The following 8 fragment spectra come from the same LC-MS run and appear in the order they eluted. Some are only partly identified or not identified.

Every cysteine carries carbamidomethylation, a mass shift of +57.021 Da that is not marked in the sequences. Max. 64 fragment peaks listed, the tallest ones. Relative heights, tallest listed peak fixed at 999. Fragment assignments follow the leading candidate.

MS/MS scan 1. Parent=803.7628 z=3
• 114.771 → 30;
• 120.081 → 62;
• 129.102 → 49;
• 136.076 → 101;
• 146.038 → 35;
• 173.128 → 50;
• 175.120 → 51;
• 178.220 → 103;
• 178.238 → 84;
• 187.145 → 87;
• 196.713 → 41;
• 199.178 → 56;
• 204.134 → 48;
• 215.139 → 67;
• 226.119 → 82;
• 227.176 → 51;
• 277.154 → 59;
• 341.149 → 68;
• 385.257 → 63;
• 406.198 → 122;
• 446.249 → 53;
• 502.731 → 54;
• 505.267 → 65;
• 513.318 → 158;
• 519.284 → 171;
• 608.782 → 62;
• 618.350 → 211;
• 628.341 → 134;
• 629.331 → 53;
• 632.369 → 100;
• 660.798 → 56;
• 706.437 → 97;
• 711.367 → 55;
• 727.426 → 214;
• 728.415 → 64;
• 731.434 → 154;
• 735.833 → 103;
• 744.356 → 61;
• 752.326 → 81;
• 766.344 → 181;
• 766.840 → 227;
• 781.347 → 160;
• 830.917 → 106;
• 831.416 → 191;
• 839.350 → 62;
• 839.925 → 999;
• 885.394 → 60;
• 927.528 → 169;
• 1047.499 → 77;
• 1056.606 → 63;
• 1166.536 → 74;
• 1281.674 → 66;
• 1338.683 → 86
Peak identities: immonium Y (136.076); y1 (175.120); a2 (199.178); internal PQ (226.119); b2 (227.176); internal YL (277.154); internal PQD (341.149); y3 (385.257); internal IEY (406.198); internal EYLV (505.267); y4 (513.318); b4 (519.284); y5 (628.341); b5 (632.369); b6 (731.434); y15-H2O^2 (830.917); y15-NH3^2 (831.416); y15^2 (839.925); y8 (927.528); y11 (1281.674); y12 (1338.683)
Peptide: IIEYLVPQDGPEQSLVDQPLR (prob. 0.99)
Modifications: none | Calculated monoisotopic mass: 2408.2587 Da

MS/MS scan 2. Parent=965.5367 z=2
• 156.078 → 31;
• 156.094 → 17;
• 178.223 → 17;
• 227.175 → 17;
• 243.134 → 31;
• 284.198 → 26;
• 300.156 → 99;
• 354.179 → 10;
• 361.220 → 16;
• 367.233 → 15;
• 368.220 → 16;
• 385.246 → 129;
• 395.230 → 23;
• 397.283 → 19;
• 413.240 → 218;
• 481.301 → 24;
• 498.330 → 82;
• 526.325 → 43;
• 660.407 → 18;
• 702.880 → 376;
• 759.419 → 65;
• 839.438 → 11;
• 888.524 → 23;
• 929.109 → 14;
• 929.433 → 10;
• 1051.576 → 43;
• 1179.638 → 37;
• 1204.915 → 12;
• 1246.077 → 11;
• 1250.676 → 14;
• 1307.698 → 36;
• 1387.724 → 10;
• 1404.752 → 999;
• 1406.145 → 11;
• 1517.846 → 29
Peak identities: internal LI (227.175); b2 (243.134); internal GLI (284.198); b3 (300.156); internal PGAQ (354.179); y3 (361.220); a4 (385.246); b4-H2O (395.230); b4 (413.240); a5 (498.330); b5 (526.325); y6 (660.407); y13^2 (702.880); y14^2 (759.419); y8 (888.524); y9 (1051.576); y10 (1179.638); y11 (1250.676); y12 (1307.698); y13-NH3 (1387.724); y13 (1404.752); y14 (1517.846)
Peptide: LEGLIPGAQYEVTVVSVR (prob. 0.99)
Modifications: none | Calculated monoisotopic mass: 1929.0571 Da

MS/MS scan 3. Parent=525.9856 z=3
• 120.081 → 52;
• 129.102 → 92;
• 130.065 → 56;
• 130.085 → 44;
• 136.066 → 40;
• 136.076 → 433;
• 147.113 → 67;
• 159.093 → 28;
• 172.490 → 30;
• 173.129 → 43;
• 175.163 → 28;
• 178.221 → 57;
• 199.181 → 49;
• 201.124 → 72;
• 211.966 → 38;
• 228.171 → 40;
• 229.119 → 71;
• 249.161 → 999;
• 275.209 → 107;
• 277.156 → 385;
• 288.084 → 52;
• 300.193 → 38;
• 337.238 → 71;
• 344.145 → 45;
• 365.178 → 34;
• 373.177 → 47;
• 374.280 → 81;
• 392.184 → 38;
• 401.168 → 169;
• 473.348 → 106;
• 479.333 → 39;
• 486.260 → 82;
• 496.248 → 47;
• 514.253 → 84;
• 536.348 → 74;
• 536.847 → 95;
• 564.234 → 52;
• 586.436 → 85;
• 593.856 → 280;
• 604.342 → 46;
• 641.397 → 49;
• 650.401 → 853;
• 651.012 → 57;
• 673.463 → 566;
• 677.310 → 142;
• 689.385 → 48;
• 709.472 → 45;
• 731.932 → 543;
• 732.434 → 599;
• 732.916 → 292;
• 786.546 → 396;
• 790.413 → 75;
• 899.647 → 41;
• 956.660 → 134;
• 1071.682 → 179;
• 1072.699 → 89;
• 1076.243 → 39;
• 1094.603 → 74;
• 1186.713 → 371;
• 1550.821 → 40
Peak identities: y1-H2O (129.102); y1-NH3 (130.085); immonium Y (136.076); y1 (147.113); internal IS-CO (173.129); internal IS (201.124); internal VK (228.171); internal ID (229.119); a2 (249.161); y2 (275.209); b2 (277.156); internal DDG (288.084); internal SLV (300.193); y6^2 (337.238); internal IDD (344.145); y3 (374.280); internal YID (392.184); internal IDDG (401.168); y4 (473.348); y10^2 (536.348); y10^2+i (536.847); y5 (586.436); y11^2 (593.856); y12-H2O^2 (641.397); y12^2 (650.401); y6 (673.463); b6 (677.310); y13^2 (731.932); y13^2+i (732.434); y7 (786.546); b7 (790.413); y8 (899.647); y9 (956.660); y10 (1071.682); y11 (1186.713)
Peptide: IYIDDGLISLVVKK (prob. 0.99)
Modifications: none | Calculated monoisotopic mass: 1574.9283 Da

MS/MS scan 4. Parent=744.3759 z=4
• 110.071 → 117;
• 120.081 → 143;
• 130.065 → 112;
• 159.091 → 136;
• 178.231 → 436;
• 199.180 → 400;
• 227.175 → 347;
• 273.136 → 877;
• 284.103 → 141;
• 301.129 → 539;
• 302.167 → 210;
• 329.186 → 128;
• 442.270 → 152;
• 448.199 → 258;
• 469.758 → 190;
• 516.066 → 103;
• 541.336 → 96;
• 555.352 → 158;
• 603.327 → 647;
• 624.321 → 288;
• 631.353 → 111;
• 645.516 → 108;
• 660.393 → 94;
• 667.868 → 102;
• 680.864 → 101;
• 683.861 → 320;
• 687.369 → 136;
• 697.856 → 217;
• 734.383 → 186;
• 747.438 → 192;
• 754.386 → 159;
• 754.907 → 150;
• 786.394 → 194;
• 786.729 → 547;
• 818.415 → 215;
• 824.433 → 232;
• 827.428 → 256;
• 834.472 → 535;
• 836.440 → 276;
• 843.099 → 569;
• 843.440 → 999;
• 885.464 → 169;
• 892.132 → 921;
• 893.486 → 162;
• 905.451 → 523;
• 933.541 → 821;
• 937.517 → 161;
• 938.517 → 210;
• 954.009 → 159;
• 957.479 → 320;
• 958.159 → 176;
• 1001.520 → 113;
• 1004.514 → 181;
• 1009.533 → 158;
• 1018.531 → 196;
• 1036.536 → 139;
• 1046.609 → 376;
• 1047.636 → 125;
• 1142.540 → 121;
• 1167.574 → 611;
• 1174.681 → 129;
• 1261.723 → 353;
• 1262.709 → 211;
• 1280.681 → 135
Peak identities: immonium H (110.071); immonium F (120.081); immonium W (159.091); a2 (273.136); b2-NH3 (284.103); b2 (301.129); y5^2 (302.167); b3 (448.199); y5 (603.327); y23^3 (786.394); y8 (818.415); y25^3 (843.099); y25^3+i (843.440); y26^3 (892.132); y9 (905.451); y10 (1004.514); b22-NH3^2 (1142.540); y11 (1167.574); y12 (1280.681)
Peptide: NWFGLPGRLDAAMAGHIYVSGSAPSFPR (prob. 0.90)
Modifications: none | Calculated monoisotopic mass: 2973.4708 Da

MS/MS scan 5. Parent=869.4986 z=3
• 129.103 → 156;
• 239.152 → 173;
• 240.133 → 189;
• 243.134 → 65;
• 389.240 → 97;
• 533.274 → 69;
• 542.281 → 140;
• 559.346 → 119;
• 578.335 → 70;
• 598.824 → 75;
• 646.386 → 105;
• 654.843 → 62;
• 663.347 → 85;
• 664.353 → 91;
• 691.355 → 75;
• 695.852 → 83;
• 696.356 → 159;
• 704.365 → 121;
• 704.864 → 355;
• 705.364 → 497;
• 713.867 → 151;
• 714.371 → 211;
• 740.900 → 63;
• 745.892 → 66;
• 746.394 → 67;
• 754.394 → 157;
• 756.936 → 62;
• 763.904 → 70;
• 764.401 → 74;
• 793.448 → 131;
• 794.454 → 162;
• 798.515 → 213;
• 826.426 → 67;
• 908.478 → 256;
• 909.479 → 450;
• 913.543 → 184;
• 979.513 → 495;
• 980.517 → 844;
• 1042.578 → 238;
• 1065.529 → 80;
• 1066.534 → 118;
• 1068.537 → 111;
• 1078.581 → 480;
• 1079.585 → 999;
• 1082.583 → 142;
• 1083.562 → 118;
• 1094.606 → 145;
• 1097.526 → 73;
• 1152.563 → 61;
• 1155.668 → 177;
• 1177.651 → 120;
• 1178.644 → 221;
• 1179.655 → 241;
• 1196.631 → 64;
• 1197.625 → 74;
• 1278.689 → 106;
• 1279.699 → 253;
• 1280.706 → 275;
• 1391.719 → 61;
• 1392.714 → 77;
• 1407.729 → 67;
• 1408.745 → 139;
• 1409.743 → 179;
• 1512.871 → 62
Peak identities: y1-H2O (129.103); y11^2 (578.335); y14^2 (756.936); y8 (798.515); y9 (913.543); y10 (1042.578); b9 (1094.606); y11 (1155.668); y14 (1512.871)
Peptide: LKEWVNPNLPFLLEDPVLSAIAK (prob. 0.60); or none of these (prob. 0.40)
Another precursor seems to contribute: QKPQITEEQLETVVADFSGLLEK (3+), giving y3 (389.240); y5 (559.346); y7 (793.448); y8 (908.478); y9 (979.513); y10 (1078.581); y11 (1177.651)

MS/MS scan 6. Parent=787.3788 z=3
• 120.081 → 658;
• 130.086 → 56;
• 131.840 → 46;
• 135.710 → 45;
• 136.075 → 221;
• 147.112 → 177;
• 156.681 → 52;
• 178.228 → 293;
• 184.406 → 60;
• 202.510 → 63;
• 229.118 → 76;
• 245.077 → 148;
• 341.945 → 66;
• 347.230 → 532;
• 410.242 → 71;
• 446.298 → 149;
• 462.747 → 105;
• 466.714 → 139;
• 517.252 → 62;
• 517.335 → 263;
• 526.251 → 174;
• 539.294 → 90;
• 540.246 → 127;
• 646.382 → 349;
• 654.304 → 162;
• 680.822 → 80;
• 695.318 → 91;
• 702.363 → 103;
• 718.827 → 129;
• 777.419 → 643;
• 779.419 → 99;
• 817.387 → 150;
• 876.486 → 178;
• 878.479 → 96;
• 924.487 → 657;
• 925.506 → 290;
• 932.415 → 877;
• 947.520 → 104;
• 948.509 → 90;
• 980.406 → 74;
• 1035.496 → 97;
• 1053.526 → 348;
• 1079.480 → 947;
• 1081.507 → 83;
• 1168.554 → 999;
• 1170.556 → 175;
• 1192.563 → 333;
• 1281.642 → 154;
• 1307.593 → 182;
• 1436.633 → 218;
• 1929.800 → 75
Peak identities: immonium F (120.081); y1-NH3 (130.086); immonium Y (136.075); y1 (147.112); internal LD (229.118); internal DE (245.077); y3 (347.230); y4 (446.298); y8^2 (462.747); b8^2 (466.714); y5 (517.335); b5 (539.294); b9^2 (540.246); y6 (646.382); b11^2 (654.304); b6 (702.363); b12^2 (718.827); y7 (777.419); b7 (817.387); y8 (924.487); b8 (932.415); y9 (1053.526); b9 (1079.480); y10 (1168.554); b10 (1192.563); y11 (1281.642); b11 (1307.593); b12 (1436.633)
Peptide: VRGPEYDDFLDEFMEAVSLK (prob. 0.99)
Modifications: none | Calculated monoisotopic mass: 2359.1042 Da

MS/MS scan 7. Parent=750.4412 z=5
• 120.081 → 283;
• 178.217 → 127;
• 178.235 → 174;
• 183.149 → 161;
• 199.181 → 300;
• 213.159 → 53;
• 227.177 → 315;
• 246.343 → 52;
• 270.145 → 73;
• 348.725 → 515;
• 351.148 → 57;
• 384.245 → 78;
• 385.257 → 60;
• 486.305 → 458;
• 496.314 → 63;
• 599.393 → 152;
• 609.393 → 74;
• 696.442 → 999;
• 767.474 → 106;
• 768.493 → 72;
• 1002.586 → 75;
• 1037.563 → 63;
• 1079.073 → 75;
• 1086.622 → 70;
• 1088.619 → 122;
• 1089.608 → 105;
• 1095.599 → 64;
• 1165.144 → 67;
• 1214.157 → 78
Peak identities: immonium F (120.081); a2 (199.181); b2 (227.177); internal TAP (270.145); y6^2 (348.725); y7^2 (384.245); y3 (385.257); y4 (486.305); y5 (599.393); b6-H2O (609.393); y6 (696.442); y7 (767.474); y10 (1088.619)
Peptide: LLLSTVVGLFTAPGLHLKQPFVQSLSSFAPITLPR (prob. 0.60); or none of these (prob. 0.40)

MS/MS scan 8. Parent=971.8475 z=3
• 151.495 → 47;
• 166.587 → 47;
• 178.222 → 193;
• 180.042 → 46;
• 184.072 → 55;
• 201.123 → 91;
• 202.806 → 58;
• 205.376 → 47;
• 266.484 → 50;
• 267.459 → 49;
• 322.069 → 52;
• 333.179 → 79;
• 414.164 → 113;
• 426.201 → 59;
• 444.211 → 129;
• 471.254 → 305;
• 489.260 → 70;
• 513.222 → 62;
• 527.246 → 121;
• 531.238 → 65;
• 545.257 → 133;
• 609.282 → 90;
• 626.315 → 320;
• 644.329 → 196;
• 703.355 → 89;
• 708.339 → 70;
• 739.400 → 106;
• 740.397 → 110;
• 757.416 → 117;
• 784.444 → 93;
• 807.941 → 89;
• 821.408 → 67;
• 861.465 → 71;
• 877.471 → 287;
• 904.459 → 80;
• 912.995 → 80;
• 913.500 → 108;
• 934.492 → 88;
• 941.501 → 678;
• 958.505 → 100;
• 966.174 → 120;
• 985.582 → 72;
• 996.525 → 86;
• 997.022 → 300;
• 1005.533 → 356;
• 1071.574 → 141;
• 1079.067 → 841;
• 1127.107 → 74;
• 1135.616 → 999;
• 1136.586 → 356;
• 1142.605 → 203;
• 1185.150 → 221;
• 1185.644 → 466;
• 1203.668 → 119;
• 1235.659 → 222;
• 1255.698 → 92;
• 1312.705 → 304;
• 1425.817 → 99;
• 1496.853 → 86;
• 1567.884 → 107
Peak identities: b2 (201.123); b4-H2O (426.201); b4 (444.211); b5-H2O (527.246); b5 (545.257); y5 (609.282); b6-H2O (626.315); b6 (644.329); y6 (708.339); b7-H2O (739.400); b7-NH3 (740.397); b7 (757.416); y15^2 (784.444); y17^2 (877.471); y18-NH3^2 (904.459); y18^2 (912.995); y18^2+i (913.500); y8 (934.492); y19^2 (941.501); prec-NH3^3 (966.174); y20-H2O^2 (996.525); y20-NH3^2 (997.022); y20^2 (1005.533); y9 (1071.574); y21^2 (1079.067); y22-NH3^2 (1127.107); y22^2 (1135.616); y10 (1142.605); y23^2 (1185.150); y23^2+i (1185.644); y24^2 (1235.659); y11 (1255.698); y12 (1312.705); y13 (1425.817); y14 (1496.853); y15 (1567.884)
Peptide: LSDQTVLFQGAGEAALGIAHLIVMAMEK (prob. 0.99)
Modifications: none | Calculated monoisotopic mass: 2912.5140 Da

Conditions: Proteolysis: trypsin. MS instrument: Orbitrap Fusion Lumos | fragmentation: HCD.